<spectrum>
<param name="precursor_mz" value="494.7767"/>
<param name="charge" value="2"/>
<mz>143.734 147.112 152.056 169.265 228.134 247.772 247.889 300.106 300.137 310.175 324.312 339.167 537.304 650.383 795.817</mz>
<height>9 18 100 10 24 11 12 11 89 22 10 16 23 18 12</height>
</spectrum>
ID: (pyro)-QNLLNLYK 99%
Mass error: -0.1 ppm; Cleavages seen: 4 of 7; Source protein: Pre-rRNA-processing protein Ipi1 N-terminal domain-containing protein (CELE_Y48A6C.4, Q9XWK5); Position in protein: 122-129; Species: Caenorhabditis elegans; Precursor neutral mass: 987.539 Da; Stretches of unproven order: Q1-L3, N5-L6
Peak labels: 147.112 is y(1) | 310.175 is y(2) | 339.167 is b(3) | 537.304 is y(4) | 650.383 is y(5)

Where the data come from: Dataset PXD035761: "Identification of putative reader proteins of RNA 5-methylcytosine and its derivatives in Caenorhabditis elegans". Sample species: Caenorhabditis elegans. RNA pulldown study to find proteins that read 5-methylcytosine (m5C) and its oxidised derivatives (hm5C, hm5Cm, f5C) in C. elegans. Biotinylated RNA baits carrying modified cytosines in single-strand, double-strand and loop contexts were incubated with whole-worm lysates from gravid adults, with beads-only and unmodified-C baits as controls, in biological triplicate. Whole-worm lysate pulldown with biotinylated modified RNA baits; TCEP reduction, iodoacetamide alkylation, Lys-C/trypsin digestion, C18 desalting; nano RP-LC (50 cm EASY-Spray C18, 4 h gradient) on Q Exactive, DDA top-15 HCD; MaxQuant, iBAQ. Experimental condition: material: whole worm lysate, RNA bait pulldown; time: gravid adult; medium: NGM plates with E. coli HB101. Digestion was done with trypsin. Acquisition was done on Q Exactive. The peak lists were processed by MaxQuant, which moves fragments of known charge to their 1+ m/z.